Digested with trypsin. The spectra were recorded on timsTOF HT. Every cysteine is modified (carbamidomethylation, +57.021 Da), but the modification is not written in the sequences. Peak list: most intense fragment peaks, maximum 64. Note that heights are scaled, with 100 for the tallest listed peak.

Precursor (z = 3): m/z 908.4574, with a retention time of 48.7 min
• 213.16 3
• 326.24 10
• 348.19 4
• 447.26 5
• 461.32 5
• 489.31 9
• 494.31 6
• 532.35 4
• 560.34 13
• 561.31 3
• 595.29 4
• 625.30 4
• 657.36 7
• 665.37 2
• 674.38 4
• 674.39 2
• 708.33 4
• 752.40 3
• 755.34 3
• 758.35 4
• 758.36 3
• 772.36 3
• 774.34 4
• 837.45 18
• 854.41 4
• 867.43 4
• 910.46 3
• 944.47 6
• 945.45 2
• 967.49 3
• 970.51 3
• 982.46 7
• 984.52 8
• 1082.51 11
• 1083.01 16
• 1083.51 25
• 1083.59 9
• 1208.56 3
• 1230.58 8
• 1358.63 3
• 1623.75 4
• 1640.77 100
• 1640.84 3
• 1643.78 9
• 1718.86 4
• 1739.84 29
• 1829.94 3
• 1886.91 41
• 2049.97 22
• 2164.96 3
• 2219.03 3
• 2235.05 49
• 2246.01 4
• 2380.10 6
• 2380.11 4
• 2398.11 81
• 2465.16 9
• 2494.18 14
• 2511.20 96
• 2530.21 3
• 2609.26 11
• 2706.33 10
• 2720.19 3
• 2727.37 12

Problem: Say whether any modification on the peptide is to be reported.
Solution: No.

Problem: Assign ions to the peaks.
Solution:
ion	m/z
y4	494.31
y6 +GN	665.37
y7 +S	752.40
y8 +D	867.43
y9 +D	982.46
y10 +T	1083.51
y11 +F	1230.58
y12 +Q	1358.63
y13++ +G	708.33
y14++ +Q	772.36
y15 +P	1640.77
y16 +V	1739.84
y17 +F	1886.91
y18 +Y	2049.97
y19++ +N	1082.51
y20 +A	2235.05
y21 +Y	2398.11
y22 +I	2511.20
b2 +LV	213.16
b3 +I	326.24
b4 +Y	489.31
b5 +A	560.34
b6 +N	674.39
b7 +Y	837.45
b8 +F	984.52
b9 +V	1083.59
b14	1640.84
y15-NH3	1623.75
y21-H2O	2380.10
y22-NH3	2494.18
b6-NH3	657.36
b8-NH3	967.49
a4	461.32
a5	532.35
int. IYA	348.19
int. VIYA	447.26
y19++ iso1	1083.01

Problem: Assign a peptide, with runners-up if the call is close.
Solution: LVIYANYFVPQGQFTDDSGNPHIK
Reliability: almost certain, 99%
Competing matches: none close